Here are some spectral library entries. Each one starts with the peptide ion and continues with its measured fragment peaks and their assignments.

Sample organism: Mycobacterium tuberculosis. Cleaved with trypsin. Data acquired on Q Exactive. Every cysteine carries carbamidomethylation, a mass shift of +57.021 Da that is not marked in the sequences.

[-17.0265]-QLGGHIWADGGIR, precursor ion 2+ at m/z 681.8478
103.0396=128
110.0714=463 [imm. H]
115.0866=85
119.0498=251
120.0812=358
127.0868=47
129.1023=180
130.0667=54
130.0859=59
136.0751=182
141.0667=52
141.1027=146
143.1181=398
147.1129=66
155.0814=69
157.0594=52
157.1334=111
158.0936=67 [y1-NH3]
159.0777=57
159.0928=139 [imm. W]
167.0927=47
169.0978=274
171.1123=349
175.1178=420 [y1]
183.1486=68
185.0905=88
185.1283=71
185.1662=87
187.0716=56
187.1073=50
197.1289=93 [a2]
199.1801=78
201.0859=55
201.1226=65
211.1465=101
213.0866=68
213.7142=387
215.1418=56
223.1542=105
224.1164=58
233.1668=132
244.0939=94 [ADG internal]
251.1501=75
252.1057=76
254.1507=68 [a3]
258.1068=89
267.1241=62
268.1677=73
270.1779=60
284.1262=191
291.1646=80
300.1189=61
316.1627=169
325.1870=127
329.1449=68
402.2453=814 [y4]
413.2223=86
448.2332=637 [a5]
476.2237=999 [b5]
487.2912=158
517.2697=84 [y5]
518.2183=55
561.3121=236 [a6]
573.3059=90
588.3163=265 [y6]
589.3127=282 [b6]
732.3088=62
747.4096=71
748.3538=71
774.3779=756 [y7]
775.3956=274 [b7]
817.4583=63
818.4377=60
874.4752=81
879.4658=110
887.4804=402 [y8]
888.4663=117
971.4486=179
1021.5448=82
1143.5161=233
1144.5052=121
1256.6243=103
1313.7356=56
1403.6237=56
Probability: 99%

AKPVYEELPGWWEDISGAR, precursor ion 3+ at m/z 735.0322
143.1181=101
144.0811=618
155.0817=159 [PG internal]
158.0918=104 [y1-NH3]
159.0912=999 [imm. W]
172.1074=134
175.1182=220 [y1]
183.1490=119 [LP-CO internal]
197.1293=255 [PV internal]
200.1406=103 [b2]
211.1436=110 [LP internal]
227.1036=151
240.1349=91
293.1165=128
301.1884=207
303.1791=148 [y3]
304.9494=229
341.1580=168 [PGW internal]
343.2307=217
360.1910=130 [PVY internal]
383.1953=108
390.2077=294 [y4]
489.2381=138
503.2886=366 [y5]
618.3146=447 [y6]
680.7402=97
692.9138=107
731.3538=182 [PVYEEL internal]
747.3665=685 [y7]
748.3553=183
930.5025=135 [b8]
933.4343=433 [y8]
1085.5736=107
1165.3645=123
1176.5487=169 [y10]
1270.6113=128
1273.5825=138 [y11]
1274.6078=110
Probability: 99%

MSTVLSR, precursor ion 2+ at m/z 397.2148
146.0637=586
147.1133=241
158.0919=270 [y1-NH3]
173.1277=317 [TV-CO internal]
175.1186=902 [y1]
177.1029=415
183.1491=155
185.1666=142
187.1462=116
191.0855=434 [a2]
195.1096=113
201.1231=300 [TV internal]
213.9278=278
213.9547=640
219.0814=182 [b2]
221.1287=451
235.1446=475
245.1254=167 [y2-NH3]
262.1520=282 [y2]
270.1452=177
302.1110=165 [b3-H2O]
304.9552=127
358.0360=130
358.2106=207 [y3-NH3]
375.2368=680 [y3]
430.2436=186
474.3008=424 [y4]
529.3377=183
530.3328=159
543.3241=298
575.3459=870 [y5]
588.3487=137
626.3610=254
662.3803=999 [y6]
Probability: 99%